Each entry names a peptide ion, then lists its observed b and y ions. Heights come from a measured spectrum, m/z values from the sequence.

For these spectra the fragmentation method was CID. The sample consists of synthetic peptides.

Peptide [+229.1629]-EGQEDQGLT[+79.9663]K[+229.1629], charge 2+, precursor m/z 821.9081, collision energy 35
359.213 (8) [b1],
376.276 (40) [y1],
416.234 (5) [b2],
428.231 (1) [y5^2],
544.293 (7) [b3],
557.290 (2) [y2],
673.335 (14) [b4],
727.395 (8) [y4],
788.362 (100) [b5],
855.454 (2) [y5],
916.421 (11) [b6],
970.481 (5) [y6],
973.442 (4) [b7],
1086.526 (16) [b8],
1284.603 (5) [y9]

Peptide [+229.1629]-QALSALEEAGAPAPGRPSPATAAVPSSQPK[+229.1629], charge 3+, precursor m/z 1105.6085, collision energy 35
358.229 (9) [b1],
376.276 (4) [y1],
429.266 (11) [b2],
473.328 (40) [y2],
542.350 (14) [b3],
601.387 (3) [y3],
629.382 (11) [b4],
688.419 (6) [y4],
700.419 (16) [b5],
813.503 (17) [b6],
861.989 (5) [y15^2],
872.504 (85) [y6],
874.978 (18) [b16^2],
890.499 (2) [y16^2],
939.026 (36) [y17^2],
942.546 (19) [b7],
967.021 (9) [b18^2],
971.572 (10) [y7],
974.544 (6) [y18^2],
1015.547 (4) [b19^2],
1023.071 (66) [y19^2],
1042.609 (7) [y8],
1051.066 (3) [b20^2],
1058.589 (10) [y20^2],
1071.588 (18) [b8],
1087.100 (21) [y21^2],
1113.646 (3) [y9],
1122.619 (23) [y22^2],
1137.108 (12) [b22^2],
1142.625 (15) [b9],
1172.627 (55) [b23^2],
1187.140 (19) [y23^2],
1199.647 (15) [b10],
1214.694 (4) [y10],
1222.161 (100) [b24^2],
1251.661 (19) [y24^2],
1270.684 (42) [b11],
1308.203 (19) [y25^2],
1314.203 (6) [b26^2],
1343.722 (13) [y26^2],
1357.719 (6) [b27^2],
1367.737 (3) [b12],
1382.784 (5) [y12],
1387.238 (22) [y27^2],
1421.748 (36) [b28^2],
1438.774 (15) [b13],
1443.780 (16) [y28^2],
1470.275 (3) [b29^2],
1479.298 (27) [y29^2],
1566.869 (10) [y14],
1748.949 (3) [b16],
1877.044 (2) [y17],
1933.034 (2) [b18]

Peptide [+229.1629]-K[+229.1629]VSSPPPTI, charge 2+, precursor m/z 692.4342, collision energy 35
233.150 (1) [y2],
330.202 (9) [y3],
427.255 (39) [y4],
430.784 (10) [b4^2],
479.310 (8) [b5^2],
524.308 (87) [y5],
527.837 (10) [b6^2],
576.363 (8) [b7^2],
587.428 (10) [b1],
611.340 (4) [y6],
626.887 (60) [b8^2],
686.497 (3) [b2],
773.529 (10) [b3],
860.561 (100) [b4],
957.613 (3) [b5]